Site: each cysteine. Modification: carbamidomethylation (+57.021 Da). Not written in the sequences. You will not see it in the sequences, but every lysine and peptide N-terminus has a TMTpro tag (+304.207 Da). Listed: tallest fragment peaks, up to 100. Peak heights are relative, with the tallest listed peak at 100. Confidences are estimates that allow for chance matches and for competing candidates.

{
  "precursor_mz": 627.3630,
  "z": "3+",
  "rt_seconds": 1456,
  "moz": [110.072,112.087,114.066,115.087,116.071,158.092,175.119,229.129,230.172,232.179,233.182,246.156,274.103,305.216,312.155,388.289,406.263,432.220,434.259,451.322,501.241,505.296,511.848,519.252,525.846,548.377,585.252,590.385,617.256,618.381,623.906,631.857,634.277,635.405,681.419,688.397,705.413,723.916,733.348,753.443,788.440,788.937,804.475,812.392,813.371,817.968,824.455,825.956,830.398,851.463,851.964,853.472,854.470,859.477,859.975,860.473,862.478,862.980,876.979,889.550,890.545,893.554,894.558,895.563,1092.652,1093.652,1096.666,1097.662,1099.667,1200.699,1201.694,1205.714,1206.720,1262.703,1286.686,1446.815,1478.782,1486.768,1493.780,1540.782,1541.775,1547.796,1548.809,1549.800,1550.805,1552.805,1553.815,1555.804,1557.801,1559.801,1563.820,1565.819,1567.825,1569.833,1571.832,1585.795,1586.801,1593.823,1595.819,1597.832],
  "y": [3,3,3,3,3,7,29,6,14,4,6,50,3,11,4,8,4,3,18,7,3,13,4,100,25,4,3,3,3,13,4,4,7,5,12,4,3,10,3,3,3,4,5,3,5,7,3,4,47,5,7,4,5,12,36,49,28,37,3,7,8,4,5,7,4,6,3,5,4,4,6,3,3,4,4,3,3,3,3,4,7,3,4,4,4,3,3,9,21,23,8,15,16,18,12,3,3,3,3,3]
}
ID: EALKPVDSGEAR (prob. 99%)
Calculated mass: 1879.0660 Da
Error: +0.6 ppm
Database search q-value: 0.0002
Observed mass: 1879.067 Da
Order taken from the database: none
Ions assigned:
- 519.252: y5
- 246.156: y2
- 830.398: y8
- 175.119: y1
- 525.846: b4²⁺
- 434.259: b1
- 505.296: b2
- 618.381: b3
- 681.419: b7²⁺
- 305.216: whole tag
- 723.916: y11²⁺
- 158.092: y1-NH3
- 817.968: b10²⁺
- 634.277: y6
- 229.129: y2-NH3
- 813.371: y8-NH3
- 631.857: y9²⁺
- 1262.703: y9
- 406.263: a1
- 312.155: int. PVD
- 688.397: y10²⁺
- 853.472: b11²⁺
- 623.906: b6²⁺
- 1446.815: y11
- 112.087: imm(R-NH3)
- 617.256: y6-NH3
- 501.241: y5-H2O
- 753.443: b9²⁺
- 274.103: int. SGE
- 733.348: y7
- 590.385: a3
- 432.220: y4
- 812.392: y8-H2O
- 585.252: int. PVDSGE

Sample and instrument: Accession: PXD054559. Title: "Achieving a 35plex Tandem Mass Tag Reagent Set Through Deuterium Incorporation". The sample analysed here came from Homo sapiens. Recorded for this sample: material: cells. Enzyme used for proteolysis: trypsin. Fragmented using HCD.